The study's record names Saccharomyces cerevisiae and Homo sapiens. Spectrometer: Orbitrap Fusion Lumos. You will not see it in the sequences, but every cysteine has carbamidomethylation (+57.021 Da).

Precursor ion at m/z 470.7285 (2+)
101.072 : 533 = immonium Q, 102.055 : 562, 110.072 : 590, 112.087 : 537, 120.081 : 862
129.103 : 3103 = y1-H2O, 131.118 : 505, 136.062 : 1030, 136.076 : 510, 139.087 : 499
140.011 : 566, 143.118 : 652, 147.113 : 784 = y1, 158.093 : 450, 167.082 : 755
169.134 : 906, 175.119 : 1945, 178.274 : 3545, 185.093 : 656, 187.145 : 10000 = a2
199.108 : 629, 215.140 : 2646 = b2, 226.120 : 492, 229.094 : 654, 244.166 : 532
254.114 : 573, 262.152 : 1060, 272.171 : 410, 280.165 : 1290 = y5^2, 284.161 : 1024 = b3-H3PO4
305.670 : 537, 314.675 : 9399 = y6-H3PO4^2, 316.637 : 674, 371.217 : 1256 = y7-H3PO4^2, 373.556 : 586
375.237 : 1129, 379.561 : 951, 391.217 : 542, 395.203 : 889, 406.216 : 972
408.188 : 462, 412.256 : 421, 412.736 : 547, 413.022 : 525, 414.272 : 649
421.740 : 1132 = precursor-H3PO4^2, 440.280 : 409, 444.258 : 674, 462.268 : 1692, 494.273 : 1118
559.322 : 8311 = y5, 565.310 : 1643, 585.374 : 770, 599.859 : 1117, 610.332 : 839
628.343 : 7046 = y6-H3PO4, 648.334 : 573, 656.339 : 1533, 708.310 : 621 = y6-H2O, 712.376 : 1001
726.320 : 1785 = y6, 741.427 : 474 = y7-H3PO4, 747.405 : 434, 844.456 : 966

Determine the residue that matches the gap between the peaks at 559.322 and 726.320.
Taking the difference yields 166.998, in agreement with serine (S) with phosphorylation, residue mass 166.998.

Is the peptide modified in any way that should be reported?
Yes: phosphorylation on S3.

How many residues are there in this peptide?
Residues: 8.

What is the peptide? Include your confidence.
#1 TIS[Phospho]QAVNK, 99%